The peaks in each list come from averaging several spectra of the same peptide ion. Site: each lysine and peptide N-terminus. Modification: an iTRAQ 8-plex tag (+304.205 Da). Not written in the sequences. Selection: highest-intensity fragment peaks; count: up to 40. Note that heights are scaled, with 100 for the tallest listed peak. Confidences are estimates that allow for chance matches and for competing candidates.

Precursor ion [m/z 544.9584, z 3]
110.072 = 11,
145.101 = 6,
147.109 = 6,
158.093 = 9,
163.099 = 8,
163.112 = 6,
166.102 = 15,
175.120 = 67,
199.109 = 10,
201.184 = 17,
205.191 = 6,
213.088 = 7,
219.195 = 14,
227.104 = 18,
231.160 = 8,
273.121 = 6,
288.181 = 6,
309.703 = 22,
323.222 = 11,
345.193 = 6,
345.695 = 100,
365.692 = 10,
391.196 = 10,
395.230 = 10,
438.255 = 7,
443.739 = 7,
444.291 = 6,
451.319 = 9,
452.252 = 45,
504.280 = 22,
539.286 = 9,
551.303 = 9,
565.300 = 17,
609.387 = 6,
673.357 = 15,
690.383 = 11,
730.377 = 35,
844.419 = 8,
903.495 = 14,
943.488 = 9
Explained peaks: y1-NH3 = 158.093 | y1 = 175.120 | internal PE-CO = 199.109 | internal PE = 227.104 | b1++ = 231.160 | y2-NH3 = 273.121 | b2++ = 288.181 | b3++ = 345.695 | y6++ = 365.692 | y3 = 391.196 | b4++ = 395.230 | b5-NH3++ = 443.739 | b5++ = 452.252 | y4 = 504.280 | precursor-NH3+++ = 539.286 | b7++ = 565.300 | b3-NH3 = 673.357 | b3 = 690.383 | y6 = 730.377 | y7 = 844.419 | b5 = 903.495 | y8 = 943.488
Best hit: RNDVNPEITDR, 99%
Chemical formula: C60[13C]7H113N22[15N]O24 | Calculated monoisotopic mass: 1631.8534 Da | Intensity explained: 72%

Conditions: organism=Escherichia coli. Fragmentation mode: HCD.